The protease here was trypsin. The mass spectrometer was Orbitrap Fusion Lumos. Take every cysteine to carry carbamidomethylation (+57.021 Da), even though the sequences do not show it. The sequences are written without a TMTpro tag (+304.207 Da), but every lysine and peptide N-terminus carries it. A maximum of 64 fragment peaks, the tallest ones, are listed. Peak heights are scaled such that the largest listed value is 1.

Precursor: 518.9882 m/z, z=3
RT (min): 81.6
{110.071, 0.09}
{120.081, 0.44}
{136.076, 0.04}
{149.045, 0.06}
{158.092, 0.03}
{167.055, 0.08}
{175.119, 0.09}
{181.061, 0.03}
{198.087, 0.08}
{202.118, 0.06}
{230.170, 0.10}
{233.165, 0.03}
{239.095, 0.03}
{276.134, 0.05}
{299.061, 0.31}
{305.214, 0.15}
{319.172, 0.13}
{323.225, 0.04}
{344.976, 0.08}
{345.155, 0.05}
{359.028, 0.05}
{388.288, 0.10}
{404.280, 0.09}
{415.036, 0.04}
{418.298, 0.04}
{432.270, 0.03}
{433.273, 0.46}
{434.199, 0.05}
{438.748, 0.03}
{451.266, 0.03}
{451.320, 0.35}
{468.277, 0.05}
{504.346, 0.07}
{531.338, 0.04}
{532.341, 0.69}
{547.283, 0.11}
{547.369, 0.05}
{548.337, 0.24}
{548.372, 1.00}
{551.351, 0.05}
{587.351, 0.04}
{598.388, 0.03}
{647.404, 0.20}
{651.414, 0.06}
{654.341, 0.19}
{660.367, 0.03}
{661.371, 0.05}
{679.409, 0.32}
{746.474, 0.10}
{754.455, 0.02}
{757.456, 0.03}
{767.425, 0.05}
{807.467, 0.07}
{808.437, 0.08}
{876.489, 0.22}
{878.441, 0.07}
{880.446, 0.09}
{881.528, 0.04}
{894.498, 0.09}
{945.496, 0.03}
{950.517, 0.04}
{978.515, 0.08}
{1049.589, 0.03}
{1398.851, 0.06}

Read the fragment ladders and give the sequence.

The neutral mass of the precursor (m/z 518.9882, 3+) is 1553.943 Da.

From a start of one proton (1.007), the b ions read from the N-terminal end:
b1 433.273: +432.266 = Q with the terminal +304.21
b2 532.341: +99.068 = V
b3 679.409: +147.068 = F
b4 807.467: +128.058 = Q
b5 894.498: +87.031 = S
Step from the last b ion to MH+ less water: 642.44 = a gap that this step does not resolve

Reading, N- to C-terminus: QVFQS[gap 642.44] (unresolved stretches are given as masses).

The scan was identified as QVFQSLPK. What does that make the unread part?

Gap 642.44 -> LPK(+304.21) (642.439)
The whole peptide comes to 1553.943 Da, against 1553.943 measured.

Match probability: 0.99
What each peak is: imm(F) (120.081); FQ internal (276.134); tag ion (305.214); b1 (433.273); y1 (451.320); a2 (504.346); b2 (532.341); y2 (548.372); a3 (651.414); b3 (679.409); b4 (807.467); b5-H2O (876.489); b5 (894.498)